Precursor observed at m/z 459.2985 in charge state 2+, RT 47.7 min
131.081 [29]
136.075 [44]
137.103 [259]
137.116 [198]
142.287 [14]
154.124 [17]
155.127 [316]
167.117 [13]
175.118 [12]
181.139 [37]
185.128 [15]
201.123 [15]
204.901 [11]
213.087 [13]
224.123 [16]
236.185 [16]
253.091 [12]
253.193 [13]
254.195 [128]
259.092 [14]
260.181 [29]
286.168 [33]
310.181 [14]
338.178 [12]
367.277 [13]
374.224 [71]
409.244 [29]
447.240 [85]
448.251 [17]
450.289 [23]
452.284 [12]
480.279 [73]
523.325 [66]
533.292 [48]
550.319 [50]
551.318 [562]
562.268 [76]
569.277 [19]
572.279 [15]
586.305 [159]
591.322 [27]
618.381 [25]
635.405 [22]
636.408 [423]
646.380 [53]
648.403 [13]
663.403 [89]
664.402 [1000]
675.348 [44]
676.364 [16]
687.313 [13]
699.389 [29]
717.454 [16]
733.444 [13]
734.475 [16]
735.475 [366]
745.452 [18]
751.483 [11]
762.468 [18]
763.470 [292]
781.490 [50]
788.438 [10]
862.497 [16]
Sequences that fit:
- R[Label:13C(6)15N(4)]LEAALVK[Label:13C(6)15N(2)] [very strong, 99%]
Elemental formula: C28[13C]12H74N6[15N]6O11
Precursor mass error: -0.0 ppm
Intensity explained: 68%
Protein's organism: Homo sapiens
Stretches of unproven order: L2-E3
Fragment assignments:
ion	m/z
y(1)-H2O	137.116
y(1)	155.127
internal AL	185.128
y(2)-H2O	236.185
y(2)	254.195
y(3)	367.277
b(3)	409.244
parent-H2O^2	450.289
a(4)	452.284
b(4)	480.279
a(5)	523.325
b(5)	551.318
a(6)	636.408
b(6)	664.402
a(7)	735.475
y(7)	751.483
b(7)	763.470

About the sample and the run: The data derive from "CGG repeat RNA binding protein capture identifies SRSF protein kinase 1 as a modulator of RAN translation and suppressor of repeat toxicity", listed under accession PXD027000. Sample organism: Homo sapiens. Experimental condition: strain: HEK293T; material: cells; extract: FLAG pull-down of PP7-tagged RNA. The digest was prepared with trypsin. Fragmentation: HCD; instrument: Orbitrap Fusion.